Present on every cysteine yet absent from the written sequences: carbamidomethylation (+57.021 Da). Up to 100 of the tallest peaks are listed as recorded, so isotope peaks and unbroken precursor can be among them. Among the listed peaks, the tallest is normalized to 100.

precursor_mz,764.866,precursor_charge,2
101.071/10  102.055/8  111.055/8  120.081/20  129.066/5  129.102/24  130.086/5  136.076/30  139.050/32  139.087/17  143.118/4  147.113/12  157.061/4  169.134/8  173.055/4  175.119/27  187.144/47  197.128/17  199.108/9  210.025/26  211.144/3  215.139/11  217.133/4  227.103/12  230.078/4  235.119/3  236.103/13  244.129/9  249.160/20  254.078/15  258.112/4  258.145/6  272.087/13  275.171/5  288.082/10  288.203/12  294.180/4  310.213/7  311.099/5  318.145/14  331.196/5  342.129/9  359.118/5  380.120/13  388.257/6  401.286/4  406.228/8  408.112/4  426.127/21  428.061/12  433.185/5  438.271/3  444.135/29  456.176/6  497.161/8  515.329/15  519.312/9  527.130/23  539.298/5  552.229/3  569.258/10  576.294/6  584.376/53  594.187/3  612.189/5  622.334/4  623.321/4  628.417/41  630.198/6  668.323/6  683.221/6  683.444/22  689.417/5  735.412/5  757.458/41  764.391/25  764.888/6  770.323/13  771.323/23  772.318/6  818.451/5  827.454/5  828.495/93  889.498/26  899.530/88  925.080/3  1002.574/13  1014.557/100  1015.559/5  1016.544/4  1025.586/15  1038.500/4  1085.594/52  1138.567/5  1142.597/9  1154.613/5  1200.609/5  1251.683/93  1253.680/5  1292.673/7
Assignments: [(175.12, "y1"), (288.20, "y2"), (401.29, "y3"), (515.33, "y4"), (628.42, "y5"), (757.46, "y6"), (828.50, "y7"), (899.53, "y8"), (1014.56, "y9"), (1085.59, "y10"), (157.06, "b2"), (272.09, "b3"), (444.14, "b5"), (630.20, "b7"), (139.05, "b2-H2O"), (254.08, "b3-H2O"), (311.10, "b4-H2O"), (426.13, "b5-H2O"), (497.16, "b6-H2O"), (612.19, "b7-H2O"), (683.22, "b8-H2O"), (129.07, "a2"), (173.06, "internal-GD"), (230.08, "internal-GDG"), (288.08, "internal-DGD"), (359.12, "internal-DGDA"), (102.06, "imm E"), (1015.56, "y9 isotope")]
Peptide: [Acetyl]-GGDGDADAAELNLLR - less likely, 30%
Measured neutral mass: 1527.717 Da

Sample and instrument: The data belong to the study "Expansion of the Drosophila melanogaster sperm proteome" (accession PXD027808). The sample was taken from Drosophila melanogaster. Digestion: trypsin. The mass spectrometer used for acquisition was Q Exactive.